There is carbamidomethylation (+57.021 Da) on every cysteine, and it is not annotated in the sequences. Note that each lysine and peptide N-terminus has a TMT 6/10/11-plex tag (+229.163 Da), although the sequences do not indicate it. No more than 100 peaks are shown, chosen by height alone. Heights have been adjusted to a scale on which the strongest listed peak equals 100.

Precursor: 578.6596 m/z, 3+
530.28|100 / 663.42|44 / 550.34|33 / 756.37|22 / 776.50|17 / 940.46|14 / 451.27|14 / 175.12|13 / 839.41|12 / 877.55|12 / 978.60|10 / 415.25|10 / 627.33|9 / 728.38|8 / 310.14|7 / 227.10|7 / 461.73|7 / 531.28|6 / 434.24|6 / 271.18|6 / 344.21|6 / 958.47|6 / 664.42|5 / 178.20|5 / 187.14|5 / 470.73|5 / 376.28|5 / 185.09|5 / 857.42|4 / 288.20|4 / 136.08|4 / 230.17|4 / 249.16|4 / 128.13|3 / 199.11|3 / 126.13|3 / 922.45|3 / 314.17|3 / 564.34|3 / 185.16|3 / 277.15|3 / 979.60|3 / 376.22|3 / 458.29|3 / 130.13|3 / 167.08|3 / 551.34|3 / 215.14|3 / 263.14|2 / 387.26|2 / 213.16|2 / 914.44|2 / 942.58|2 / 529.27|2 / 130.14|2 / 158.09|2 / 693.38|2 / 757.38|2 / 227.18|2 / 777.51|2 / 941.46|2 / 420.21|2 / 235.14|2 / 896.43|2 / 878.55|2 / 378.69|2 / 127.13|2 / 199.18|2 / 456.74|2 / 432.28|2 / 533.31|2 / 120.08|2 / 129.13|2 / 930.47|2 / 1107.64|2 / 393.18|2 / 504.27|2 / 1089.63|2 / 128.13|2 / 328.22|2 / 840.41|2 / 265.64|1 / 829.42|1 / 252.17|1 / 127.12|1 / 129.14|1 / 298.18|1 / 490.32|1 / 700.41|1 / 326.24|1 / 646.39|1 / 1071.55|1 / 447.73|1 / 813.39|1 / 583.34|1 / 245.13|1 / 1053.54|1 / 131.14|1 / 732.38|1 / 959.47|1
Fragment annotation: 530.28 is b3; 663.42 is y5; 550.34 is y4; 756.37 is b5; 776.50 is y6; 940.46 is b7-H2O; 451.27 is y3; 175.12 is y1; 839.41 is b6-H2O; 877.55 is y7; 978.60 is y8; 415.25 is b2; 627.33 is b4; 728.38 is a5; 227.10 is internal-PE; 531.28 is b3 isotope; 434.24 is y3-NH3; 271.18 is y2-NH3; 344.21 is b1; 958.47 is b7; 664.42 is y5 isotope; 187.14 is internal-TL-CO; 857.42 is b6; 288.20 is y2; 136.08 is Imm-Y; 230.17 is intact tag; 249.16 is internal-YL-CO; 128.13 is reporter; 199.11 is internal-PE-CO; 126.13 is reporter; 185.16 is internal-LV-CO; 277.15 is internal-YL; 979.60 is y8 isotope; 376.22 is internal-LVY; 130.13 is reporter; 551.34 is y4 isotope; 215.14 is internal-TL; 263.14 is internal-VY; 387.26 is a2; 213.16 is internal-LV; 130.14 is reporter; 158.09 is y1-NH3; 757.38 is b5 isotope; 227.18 is internal-LL; 777.51 is y6 isotope; 941.46 is b7-H2O isotope; 235.14 is internal-VY-CO; 878.55 is y7 isotope; 127.13 is reporter; 199.18 is internal-LL-CO; 533.31 is y4-NH3; 129.13 is reporter; 930.47 is a7; 1107.64 is y9; 1089.63 is y9-H2O; 128.13 is reporter; 328.22 is internal-TLL; 840.41 is b6-H2O isotope; 829.42 is a6; 127.12 is reporter; 129.14 is reporter; 326.24 is internal-LLV; 646.39 is y5-NH3; 1071.55 is b8; 1053.54 is b8-H2O; 131.14 is reporter; 959.47 is b7 isotope
Hits:
- NADPETTLLVYLR: confident, 99%
Mods: only the fixed ones
Chemical formula: C75[13C]4H129N18[15N]O24
Monoisotopic mass: 1732.9562 Da
Explained intensity: 85%
Bonds covered: 12 of 12
Source protein: Xanthine dehydrogenase/oxidase (Xdh, Q00519)
Location: 22-34
Measured neutral mass: 1732.957 Da
Order taken from the database: none

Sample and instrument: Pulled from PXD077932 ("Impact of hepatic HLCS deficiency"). Sample: Mus musculus. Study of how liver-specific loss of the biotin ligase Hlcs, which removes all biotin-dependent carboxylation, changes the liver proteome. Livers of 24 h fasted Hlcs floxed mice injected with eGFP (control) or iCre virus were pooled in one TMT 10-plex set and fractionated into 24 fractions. Recorded for this sample: run type: fraction series; material: liver; genotype: Hlcs floxed; time: 24 h fasted; tmt mix: eGFP-injected control and iCre-injected Hlcs liver knockout; fraction: 3. The peptides result from digestion with trypsin. Instrument and fragmentation method: Orbitrap Fusion Lumos, HCD.